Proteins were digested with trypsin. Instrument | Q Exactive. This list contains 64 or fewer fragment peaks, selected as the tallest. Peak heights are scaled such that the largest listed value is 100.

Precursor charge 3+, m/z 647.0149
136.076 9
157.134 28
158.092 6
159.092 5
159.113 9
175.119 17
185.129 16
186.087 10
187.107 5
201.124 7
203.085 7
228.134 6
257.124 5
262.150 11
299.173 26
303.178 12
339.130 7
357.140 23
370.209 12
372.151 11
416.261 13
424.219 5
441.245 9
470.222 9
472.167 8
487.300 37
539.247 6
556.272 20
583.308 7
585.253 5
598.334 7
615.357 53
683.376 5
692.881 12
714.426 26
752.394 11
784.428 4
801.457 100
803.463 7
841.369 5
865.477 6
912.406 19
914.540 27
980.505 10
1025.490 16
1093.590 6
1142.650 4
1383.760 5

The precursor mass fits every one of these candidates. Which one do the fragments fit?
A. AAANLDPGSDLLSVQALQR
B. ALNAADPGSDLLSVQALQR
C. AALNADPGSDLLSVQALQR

Answer: B

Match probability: 99%
Interpreted peaks:
801.46: y7
615.36: y5
487.30: y4
157.13: a2
914.54: y8
299.17: b3
714.43: y6
357.14: int. DPGS
556.27: b6
912.41: b10
175.12: y1
185.13: b2
1025.49: b11
416.26: y3
303.18: y2
370.21: b4
372.15: int. NAAD
186.09: int. NA
159.11: int. SV-CO
441.25: b5
470.22: int. PGSDL
201.12: int. LS
583.31: int. PGSDLL
598.33: y5-NH3
158.09: y1-NH3
228.13: int. LN
539.25: b6-NH3
187.11: int. SV
257.12: int. NAA
424.22: b5-NH3
683.38: y13-H2O++
1383.76: y13
784.43: y7-NH3
1142.65: y10